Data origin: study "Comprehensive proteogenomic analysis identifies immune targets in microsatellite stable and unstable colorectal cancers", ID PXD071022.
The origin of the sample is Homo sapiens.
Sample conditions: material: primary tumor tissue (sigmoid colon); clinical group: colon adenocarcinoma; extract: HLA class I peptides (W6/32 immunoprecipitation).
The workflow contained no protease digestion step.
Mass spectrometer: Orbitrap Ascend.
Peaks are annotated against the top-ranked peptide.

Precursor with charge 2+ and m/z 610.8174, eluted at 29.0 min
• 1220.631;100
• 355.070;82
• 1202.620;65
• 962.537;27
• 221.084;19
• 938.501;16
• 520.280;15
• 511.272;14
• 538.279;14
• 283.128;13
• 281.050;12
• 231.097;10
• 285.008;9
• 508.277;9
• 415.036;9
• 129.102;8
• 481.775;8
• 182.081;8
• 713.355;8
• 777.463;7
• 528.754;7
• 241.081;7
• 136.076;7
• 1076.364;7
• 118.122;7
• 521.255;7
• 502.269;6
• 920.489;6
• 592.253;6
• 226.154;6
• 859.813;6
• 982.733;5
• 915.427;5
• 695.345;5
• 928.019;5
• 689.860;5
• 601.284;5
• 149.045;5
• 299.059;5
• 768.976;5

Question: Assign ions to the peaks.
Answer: immonium Y 136.076; y1+ 182.081; a2+ 231.097; b2-H2O+ 241.081; y2+ 283.128; y8++ 481.775; y4+ 508.277; b9-H2O++ 511.272; b9++ 520.280; b6-H2O+ 695.345; b6+ 713.355; y6+ 777.463; b8-H2O+ 920.489; b8+ 938.501; y8+ 962.537; p+ 1220.631

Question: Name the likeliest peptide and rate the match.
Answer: EEGQLRPKTY (99%)

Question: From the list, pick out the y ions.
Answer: y1, y2, y4, y6 and y8.

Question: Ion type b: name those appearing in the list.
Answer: b6, b8 and b9.

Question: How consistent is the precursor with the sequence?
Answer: Calculated m/z: 610.8171; error: +0.4 ppm.